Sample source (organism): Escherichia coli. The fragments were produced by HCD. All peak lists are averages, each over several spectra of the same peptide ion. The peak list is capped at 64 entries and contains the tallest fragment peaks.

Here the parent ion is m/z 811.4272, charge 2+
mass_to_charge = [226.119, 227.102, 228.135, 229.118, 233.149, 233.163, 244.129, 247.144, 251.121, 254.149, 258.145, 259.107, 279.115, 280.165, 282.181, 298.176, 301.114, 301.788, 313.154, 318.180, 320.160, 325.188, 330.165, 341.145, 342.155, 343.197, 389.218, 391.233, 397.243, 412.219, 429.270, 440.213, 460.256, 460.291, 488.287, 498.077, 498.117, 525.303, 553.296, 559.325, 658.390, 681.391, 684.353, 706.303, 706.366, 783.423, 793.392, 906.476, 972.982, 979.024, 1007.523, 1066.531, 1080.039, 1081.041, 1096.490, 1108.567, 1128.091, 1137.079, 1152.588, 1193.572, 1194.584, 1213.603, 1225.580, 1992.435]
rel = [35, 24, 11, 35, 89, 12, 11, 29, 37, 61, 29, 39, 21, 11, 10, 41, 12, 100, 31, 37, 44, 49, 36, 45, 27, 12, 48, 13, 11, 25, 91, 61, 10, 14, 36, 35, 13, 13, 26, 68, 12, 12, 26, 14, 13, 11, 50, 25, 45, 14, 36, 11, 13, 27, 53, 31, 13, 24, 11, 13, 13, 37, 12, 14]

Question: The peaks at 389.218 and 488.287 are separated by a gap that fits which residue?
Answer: A difference of 99.069 is observed; it matches valine (V), residue mass 99.068.

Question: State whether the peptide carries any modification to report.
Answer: No, none.

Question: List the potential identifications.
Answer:
1) FVAAVAVDEYQPVTL [99%]

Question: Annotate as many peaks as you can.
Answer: 233.149 = y2, 429.270 = y4, 247.144 = b2, 318.180 = b3, 389.218 = b4, 488.287 = b5, 559.325 = b6, 658.390 = b7, 1193.572 = b11, 460.291 = a5, 280.165 = internal PVT-H2O, 298.176 = internal PVT, 325.188 = internal QPV, 1194.584 = b11 isotope